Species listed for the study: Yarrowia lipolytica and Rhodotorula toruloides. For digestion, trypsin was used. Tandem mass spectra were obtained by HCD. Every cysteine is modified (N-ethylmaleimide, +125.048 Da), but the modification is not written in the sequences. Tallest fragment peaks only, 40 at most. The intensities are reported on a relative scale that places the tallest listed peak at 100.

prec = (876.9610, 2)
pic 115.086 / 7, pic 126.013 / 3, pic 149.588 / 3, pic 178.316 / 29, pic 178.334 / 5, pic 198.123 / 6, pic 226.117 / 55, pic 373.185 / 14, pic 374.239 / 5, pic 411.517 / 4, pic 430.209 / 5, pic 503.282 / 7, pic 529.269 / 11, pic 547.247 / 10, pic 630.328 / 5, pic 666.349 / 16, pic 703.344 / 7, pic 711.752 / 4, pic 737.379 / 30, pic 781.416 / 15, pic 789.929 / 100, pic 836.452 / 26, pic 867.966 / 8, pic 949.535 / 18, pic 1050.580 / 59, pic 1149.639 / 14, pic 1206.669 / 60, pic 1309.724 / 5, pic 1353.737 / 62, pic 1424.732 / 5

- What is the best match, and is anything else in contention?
  1. SSPQFGVTLVAYENLK (0.99)

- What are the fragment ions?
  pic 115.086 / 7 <none>, pic 126.013 / 3 <none>, pic 149.588 / 3 <none>, pic 178.316 / 29 <none>, pic 178.334 / 5 <none>, pic 198.123 / 6 <int PQ-CO>, pic 226.117 / 55 <int PQ>, pic 373.185 / 14 <int PQF>, pic 374.239 / 5 <y3+>, pic 411.517 / 4 <none>, pic 430.209 / 5 <int PQFG>, pic 503.282 / 7 <y4+>, pic 529.269 / 11 <none>, pic 547.247 / 10 <b5+>, pic 630.328 / 5 <none>, pic 666.349 / 16 <y5+>, pic 703.344 / 7 <b7+>, pic 711.752 / 4 <none>, pic 737.379 / 30 <y6+>, pic 781.416 / 15 <y14-NH3++>, pic 789.929 / 100 <y14++>, pic 836.452 / 26 <y7+>, pic 867.966 / 8 <none>, pic 949.535 / 18 <y8+>, pic 1050.580 / 59 <y9+>, pic 1149.639 / 14 <y10+>, pic 1206.669 / 60 <y11+>, pic 1309.724 / 5 <none>, pic 1353.737 / 62 <y12+>, pic 1424.732 / 5 <none>

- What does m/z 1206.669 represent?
  The ion at m/z 1206.669 is y11+, corresponding to the last 11 residues (GVTLVAYENLK), charge 1+.

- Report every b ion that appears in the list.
  b5 and b7.

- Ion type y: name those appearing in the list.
  y3, y4, y5, y6, y7, y8, y9, y10, y11, y12 and y14.

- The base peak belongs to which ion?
  Ion: y14++. m/z: 789.929. Corresponds to the last 14 residues (PQFGVTLVAYENLK), charge 2+.